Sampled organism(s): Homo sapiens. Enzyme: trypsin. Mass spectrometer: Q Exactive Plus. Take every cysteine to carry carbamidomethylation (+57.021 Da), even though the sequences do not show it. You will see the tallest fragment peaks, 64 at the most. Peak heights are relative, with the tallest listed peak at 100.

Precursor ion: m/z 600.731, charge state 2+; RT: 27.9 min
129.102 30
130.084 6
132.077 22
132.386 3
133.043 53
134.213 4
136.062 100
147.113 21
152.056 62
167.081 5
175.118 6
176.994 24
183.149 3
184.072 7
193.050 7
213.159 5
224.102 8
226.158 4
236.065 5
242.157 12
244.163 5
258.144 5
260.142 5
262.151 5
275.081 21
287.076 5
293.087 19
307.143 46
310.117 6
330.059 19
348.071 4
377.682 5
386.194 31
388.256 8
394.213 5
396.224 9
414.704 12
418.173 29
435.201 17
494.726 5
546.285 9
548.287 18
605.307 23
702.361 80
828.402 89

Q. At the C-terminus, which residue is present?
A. K = lysine.

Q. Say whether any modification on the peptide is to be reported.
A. Yes, report phosphorylation on S5.

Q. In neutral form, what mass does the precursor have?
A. Taking the proton mass 1.00728 off the m/z and then multiplying by 2 gives 1199.447 Da.

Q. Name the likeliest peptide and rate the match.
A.
#1 GGCGS(ph)PGLQCK | 99%

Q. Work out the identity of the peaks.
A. 147.113 [y1+] | 307.143 [y2+] | 435.201 [y3+] | 548.287 [y4+] | 605.307 [y5+] | 702.361 [y6+] | 275.081 [b3+] | 129.102 [y1-H2O+] | 130.084 [y1-NH3+] | 418.173 [y3-NH3+] | 386.194 [y7-H3PO4++] | 828.402 [y8-H3PO4+] | 414.704 [y8-H3PO4++] | 396.224 [internal PGLQ] | 133.043 [imm C(cam)]

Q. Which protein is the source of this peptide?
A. Inactive tyrosine-protein kinase PRAG1 (PRAG1, Q86YV5), residues 903 to 913.

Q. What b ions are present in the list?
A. b3.